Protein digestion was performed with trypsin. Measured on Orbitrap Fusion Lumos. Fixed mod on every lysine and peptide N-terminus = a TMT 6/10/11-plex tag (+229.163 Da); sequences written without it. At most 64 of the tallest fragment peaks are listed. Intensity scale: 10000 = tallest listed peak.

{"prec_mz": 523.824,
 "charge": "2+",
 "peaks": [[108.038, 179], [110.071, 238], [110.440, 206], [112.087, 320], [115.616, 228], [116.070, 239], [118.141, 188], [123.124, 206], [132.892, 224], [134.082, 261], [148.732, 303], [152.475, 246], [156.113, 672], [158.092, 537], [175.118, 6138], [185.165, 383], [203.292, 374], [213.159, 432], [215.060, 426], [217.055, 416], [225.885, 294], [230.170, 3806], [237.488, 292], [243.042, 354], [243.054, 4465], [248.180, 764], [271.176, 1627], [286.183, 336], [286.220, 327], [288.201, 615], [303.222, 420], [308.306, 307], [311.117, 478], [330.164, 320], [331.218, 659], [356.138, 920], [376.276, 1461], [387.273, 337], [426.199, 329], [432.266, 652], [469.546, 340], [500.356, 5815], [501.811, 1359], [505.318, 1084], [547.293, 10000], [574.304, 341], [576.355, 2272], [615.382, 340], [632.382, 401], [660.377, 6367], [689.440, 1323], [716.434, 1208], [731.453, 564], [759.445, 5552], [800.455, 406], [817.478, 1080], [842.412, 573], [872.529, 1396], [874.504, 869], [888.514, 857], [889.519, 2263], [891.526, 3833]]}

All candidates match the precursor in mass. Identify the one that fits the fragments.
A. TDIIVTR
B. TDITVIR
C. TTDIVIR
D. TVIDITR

C. b and y ion matches: 4 for A, 8 for B, 12 for C and 4 for D.

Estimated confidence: 0.99
Ion assignments:
- 112.087: Imm-R-NH3
- 158.092: y1-NH3
- 175.118: y1
- 185.165: int IV-CO
- 213.159: int IV
- 230.170: intact tag
- 271.176: y2-NH3
- 288.201: y2
- 303.222: a1
- 330.164: int TDI
- 331.218: b1
- 387.273: y3
- 432.266: b2
- 500.356: y4
- 547.293: b3
- 615.382: y5
- 632.382: a4
- 660.377: b4
- 716.434: y6
- 731.453: a5
- 759.445: b5
- 872.529: b6